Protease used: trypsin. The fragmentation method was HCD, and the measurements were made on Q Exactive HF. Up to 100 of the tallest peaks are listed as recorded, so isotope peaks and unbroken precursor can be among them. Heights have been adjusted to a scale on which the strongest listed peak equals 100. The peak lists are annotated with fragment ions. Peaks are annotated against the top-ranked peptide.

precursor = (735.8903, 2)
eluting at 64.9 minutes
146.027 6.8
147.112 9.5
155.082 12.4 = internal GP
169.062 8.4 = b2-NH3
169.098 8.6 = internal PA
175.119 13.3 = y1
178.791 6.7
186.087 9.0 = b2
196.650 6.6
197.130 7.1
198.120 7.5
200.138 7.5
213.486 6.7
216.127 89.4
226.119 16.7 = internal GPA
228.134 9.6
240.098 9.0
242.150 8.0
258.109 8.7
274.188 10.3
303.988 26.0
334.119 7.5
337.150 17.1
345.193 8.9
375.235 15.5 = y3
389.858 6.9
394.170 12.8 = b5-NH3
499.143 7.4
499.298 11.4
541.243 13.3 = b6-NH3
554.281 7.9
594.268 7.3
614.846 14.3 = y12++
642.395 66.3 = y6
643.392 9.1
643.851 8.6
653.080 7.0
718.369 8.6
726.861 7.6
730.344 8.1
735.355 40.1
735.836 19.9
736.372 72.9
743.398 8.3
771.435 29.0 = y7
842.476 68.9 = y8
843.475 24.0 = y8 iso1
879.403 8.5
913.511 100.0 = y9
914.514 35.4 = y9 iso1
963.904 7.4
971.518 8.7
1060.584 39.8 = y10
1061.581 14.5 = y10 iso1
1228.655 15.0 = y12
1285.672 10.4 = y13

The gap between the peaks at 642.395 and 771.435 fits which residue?
The gap equals 129.040 and corresponds to glutamate (E), which has a residue mass of 129.043.

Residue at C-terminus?
Arginine, symbol R.

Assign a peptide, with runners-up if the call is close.
GQGPAFAAEPAVSLR
Confidence in the match: confident